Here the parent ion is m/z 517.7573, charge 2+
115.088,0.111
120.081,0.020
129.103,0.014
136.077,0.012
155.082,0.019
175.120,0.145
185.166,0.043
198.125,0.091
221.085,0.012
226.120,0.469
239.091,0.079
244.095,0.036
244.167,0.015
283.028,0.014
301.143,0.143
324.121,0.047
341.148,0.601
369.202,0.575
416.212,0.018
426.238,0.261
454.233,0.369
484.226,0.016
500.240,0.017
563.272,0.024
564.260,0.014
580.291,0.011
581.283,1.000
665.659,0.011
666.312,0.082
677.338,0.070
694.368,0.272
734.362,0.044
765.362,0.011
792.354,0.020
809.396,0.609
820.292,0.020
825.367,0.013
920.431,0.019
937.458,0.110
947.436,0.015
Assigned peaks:
ion	m/z
y1	175.120
y3	369.202
y4	484.226
y5	581.283
y6	694.368
y7	809.396
y8	937.458
b2	226.120
b3	341.148
b4	454.233
b6	666.312
y5-H2O	563.272
y5-NH3	564.260
y6-NH3	677.338
y8-NH3	920.431
b3-NH3	324.121
a2	198.125
a4	426.238
internal QD	244.095
Plausible peptides:
1) PQDIPDGHR, 0.99
Modified residues: none
Chemical formula: C43H67N15O15
Calculated mass: 1033.4941 Da
Precursor error: +5.7 ppm
Explained intensity: 88%
Backbone bonds with an ion: 7 of 8
Taxon: Homo sapiens
Observed mass: 1033.500 Da

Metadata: The sample was prepared from Homo sapiens. Fragmentation = HCD.